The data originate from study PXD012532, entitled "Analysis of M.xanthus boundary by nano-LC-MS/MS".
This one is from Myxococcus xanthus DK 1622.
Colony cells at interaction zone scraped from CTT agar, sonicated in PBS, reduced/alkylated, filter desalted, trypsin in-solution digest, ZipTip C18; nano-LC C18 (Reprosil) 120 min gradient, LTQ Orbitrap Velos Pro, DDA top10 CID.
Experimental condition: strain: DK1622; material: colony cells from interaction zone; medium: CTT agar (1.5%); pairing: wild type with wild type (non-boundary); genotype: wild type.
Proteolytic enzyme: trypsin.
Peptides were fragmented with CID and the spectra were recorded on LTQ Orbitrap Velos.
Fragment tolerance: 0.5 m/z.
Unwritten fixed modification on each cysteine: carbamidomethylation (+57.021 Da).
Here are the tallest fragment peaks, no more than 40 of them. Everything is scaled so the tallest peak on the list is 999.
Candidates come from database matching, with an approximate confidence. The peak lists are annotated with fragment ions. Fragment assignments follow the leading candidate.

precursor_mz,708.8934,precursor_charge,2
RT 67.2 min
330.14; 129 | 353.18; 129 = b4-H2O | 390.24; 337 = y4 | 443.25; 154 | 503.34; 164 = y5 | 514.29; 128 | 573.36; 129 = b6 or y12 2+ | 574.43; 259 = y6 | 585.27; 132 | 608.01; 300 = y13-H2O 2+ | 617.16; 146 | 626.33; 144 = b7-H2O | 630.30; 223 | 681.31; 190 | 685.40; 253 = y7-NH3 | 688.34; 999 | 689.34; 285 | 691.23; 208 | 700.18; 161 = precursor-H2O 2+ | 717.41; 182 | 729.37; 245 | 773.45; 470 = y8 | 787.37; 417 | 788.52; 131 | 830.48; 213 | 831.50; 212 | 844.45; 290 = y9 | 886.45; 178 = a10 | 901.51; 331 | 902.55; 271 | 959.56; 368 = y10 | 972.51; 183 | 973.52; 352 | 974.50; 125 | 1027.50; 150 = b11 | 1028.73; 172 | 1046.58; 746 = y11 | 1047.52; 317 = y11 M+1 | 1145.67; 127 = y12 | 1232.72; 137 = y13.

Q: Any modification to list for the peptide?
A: No.

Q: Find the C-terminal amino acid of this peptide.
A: Lysine, written K.

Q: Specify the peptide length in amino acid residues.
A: Length: 15 residues.

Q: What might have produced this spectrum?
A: IASVSDAAQALTAAK
Certainty: high

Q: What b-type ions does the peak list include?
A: b11.